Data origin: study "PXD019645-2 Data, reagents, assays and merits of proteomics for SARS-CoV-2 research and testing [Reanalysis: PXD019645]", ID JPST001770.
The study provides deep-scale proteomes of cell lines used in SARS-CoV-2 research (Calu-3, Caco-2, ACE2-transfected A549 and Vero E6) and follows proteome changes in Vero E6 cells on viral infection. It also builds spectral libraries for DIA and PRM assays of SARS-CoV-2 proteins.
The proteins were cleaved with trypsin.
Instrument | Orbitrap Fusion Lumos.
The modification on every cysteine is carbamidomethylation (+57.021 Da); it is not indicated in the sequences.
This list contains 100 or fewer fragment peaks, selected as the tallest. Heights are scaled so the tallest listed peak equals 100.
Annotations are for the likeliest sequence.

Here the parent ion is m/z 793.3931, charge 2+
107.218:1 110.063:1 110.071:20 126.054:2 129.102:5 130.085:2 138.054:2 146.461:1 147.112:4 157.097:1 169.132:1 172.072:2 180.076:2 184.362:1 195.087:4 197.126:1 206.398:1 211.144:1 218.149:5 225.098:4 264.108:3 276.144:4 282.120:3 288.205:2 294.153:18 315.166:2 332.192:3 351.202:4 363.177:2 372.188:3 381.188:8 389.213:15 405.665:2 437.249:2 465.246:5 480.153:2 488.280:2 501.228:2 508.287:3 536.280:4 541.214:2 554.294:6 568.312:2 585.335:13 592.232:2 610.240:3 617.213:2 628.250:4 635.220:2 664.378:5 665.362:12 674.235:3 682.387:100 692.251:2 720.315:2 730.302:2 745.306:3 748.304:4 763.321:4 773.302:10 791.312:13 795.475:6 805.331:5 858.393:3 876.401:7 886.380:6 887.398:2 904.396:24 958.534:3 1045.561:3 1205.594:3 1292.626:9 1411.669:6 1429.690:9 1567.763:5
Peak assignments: 110.071 immonium H, 129.102 a2, 130.085 y1-NH3, 147.112 y1, 157.097 b2, 169.132 internal-PV-CO, 172.072 internal-GN, 195.087 internal-GH, 197.126 internal-PV, 211.144 internal-LP, 218.149 y2, 225.098 internal-HS, 264.108 internal-GHS-H2O, 276.144 b3-H2O, 282.120 internal-GHS, 294.153 b3, 315.166 y3-NH3, 332.192 y3, 351.202 internal-PPVG, 363.177 b4-H2O, 372.188 y4-NH3, 381.188 b4, 389.213 y4, 465.246 internal-PPVGN, 488.280 y5, 501.228 b9^2, 536.280 internal-PPVGNA, 541.214 b5, 568.312 y6-NH3, 585.335 y6, 610.240 b6-H2O, 628.250 b6, 665.362 y7-NH3, 682.387 y7, 763.321 a7, 773.302 b7-H2O, 791.312 b7, 795.475 y8, 876.401 a8, 886.380 b8-H2O, 904.396 b8, 958.534 y9, 1045.561 y10, 1205.594 y11, 1292.626 y12, 1411.669 y13-H2O, 1429.690 y13
Peptide: VGHSCSYLPPVGNAK
Assignment confidence: almost certain
Elemental formula: C69H108N20O21S | Theoretical neutral mass: 1584.7719 Da | Precursor error: -0.1 ppm | Matched intensity: 85% | Residues the ladder does not order: V1-G2